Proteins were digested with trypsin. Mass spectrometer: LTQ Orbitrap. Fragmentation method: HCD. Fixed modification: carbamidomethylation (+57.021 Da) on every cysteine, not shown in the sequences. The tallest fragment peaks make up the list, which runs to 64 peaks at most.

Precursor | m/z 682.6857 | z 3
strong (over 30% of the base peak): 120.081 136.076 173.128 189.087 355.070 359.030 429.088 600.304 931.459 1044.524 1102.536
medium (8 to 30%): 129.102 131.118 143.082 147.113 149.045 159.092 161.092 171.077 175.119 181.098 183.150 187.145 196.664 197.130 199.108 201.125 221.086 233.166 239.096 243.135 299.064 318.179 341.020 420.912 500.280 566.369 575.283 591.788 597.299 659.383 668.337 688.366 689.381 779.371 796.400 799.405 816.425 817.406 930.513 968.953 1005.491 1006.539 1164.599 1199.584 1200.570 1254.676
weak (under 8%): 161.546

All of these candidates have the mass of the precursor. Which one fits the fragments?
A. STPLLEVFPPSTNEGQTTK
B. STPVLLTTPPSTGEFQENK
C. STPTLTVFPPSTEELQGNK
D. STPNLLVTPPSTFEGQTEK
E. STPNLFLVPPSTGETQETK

C; STPTLTVFPPSTEELQGNK.

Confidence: firm
Peaks accounted for:
immonium F	120.081
y(1)-H2O	129.102
y(1)	147.113
a(2)	161.092
b(2)-H2O	171.077
b(2)	189.087
y(3)	318.179
b(5)	500.280
y(11)-NH3 2+	591.788
y(11) 2+	600.304
PTLTVF internal	659.383
y(6)	688.366
y(7)-H2O	799.405
y(7)	817.406
y(9)	1005.491
y(10)	1102.536
y(11)	1199.584